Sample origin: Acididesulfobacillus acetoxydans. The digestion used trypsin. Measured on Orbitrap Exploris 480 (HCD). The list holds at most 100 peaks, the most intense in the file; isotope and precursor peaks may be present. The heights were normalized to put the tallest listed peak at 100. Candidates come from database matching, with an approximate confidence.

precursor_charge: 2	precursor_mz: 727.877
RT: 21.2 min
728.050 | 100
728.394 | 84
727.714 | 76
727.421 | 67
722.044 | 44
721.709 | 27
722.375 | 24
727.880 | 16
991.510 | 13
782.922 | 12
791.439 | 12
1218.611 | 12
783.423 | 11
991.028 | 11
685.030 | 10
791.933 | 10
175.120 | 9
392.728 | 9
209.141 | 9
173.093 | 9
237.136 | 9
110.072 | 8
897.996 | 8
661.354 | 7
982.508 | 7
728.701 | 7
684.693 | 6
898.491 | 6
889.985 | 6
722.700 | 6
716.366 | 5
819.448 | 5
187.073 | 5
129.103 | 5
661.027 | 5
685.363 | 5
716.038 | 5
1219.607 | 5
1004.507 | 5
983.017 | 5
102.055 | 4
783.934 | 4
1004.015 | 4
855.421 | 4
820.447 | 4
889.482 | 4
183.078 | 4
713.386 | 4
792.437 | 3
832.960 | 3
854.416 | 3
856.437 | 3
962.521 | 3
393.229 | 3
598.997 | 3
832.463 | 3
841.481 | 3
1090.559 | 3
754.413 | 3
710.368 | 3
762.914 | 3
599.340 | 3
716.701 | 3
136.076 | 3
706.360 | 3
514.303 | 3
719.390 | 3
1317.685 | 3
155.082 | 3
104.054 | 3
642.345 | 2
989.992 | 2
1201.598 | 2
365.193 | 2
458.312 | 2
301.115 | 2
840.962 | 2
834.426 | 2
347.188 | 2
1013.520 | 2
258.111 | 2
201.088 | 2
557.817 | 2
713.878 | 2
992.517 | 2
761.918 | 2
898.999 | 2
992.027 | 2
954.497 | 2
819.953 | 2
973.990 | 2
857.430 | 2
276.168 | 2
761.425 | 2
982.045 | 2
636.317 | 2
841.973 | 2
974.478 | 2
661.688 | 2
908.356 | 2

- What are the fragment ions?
  102.055: imm. E
110.072: imm. H
175.120: y_1
209.141: a_2
237.136: b_2
276.168: y_2
347.188: b_3-H2O
365.193: b_3
636.317: b_6
706.360: y_6
727.880: prec 2+
819.448: y_7
820.447: y_7 13C
974.478: y_9-NH3
1090.559: y_10
1201.598: y_11-NH3
1218.611: y_11
1219.607: y_11 13C
1317.685: y_12

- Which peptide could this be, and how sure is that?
  HVQVGDIPFGETR
Reliability: 99%
Also possible: nothing close

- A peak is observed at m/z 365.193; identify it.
  m/z: 365.193 | Ion: b_3 | Description: the first 3 residues (HVQ), charge 1+

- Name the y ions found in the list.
  y1, y2, y6, y7, y10, y11 and y12.